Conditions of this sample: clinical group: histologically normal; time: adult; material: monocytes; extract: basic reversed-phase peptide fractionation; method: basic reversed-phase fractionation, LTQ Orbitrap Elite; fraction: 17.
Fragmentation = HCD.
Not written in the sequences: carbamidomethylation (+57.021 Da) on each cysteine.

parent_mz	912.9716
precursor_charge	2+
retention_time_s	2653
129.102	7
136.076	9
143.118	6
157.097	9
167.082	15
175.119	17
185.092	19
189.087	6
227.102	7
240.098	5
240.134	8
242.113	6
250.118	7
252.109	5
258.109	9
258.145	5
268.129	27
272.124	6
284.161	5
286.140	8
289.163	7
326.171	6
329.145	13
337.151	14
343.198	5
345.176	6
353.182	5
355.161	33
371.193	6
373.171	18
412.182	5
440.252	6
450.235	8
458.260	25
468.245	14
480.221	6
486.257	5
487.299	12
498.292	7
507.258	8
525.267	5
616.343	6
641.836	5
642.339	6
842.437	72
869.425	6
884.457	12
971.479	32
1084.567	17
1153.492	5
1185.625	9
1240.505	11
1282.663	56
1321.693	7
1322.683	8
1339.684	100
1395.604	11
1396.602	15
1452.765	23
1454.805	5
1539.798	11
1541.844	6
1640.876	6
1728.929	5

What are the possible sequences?
PSTSLGPTLEPEEVVNR - 0.99

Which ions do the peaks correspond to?
157.097 → a2
167.082 → b2-H2O
175.119 → y1
185.092 → b2
189.087 → int ST
227.102 → int EP
258.145 → a3
268.129 → b3-H2O
286.140 → b3
289.163 → y2
345.176 → a4
355.161 → b4-H2O
373.171 → b4
458.260 → a5
468.245 → b5-H2O
486.257 → b5
487.299 → y4
525.267 → b6-H2O
616.343 → y5
641.836 → y11^2
642.339 → y11^2 13C
842.437 → y7
971.479 → y8
1084.567 → y9
1282.663 → y11
1339.684 → y12
1452.765 → y13
1539.798 → y14

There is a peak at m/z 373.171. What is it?
The ion at m/z 373.171 is b4, corresponding to the first 4 residues (PSTS), charge 1+.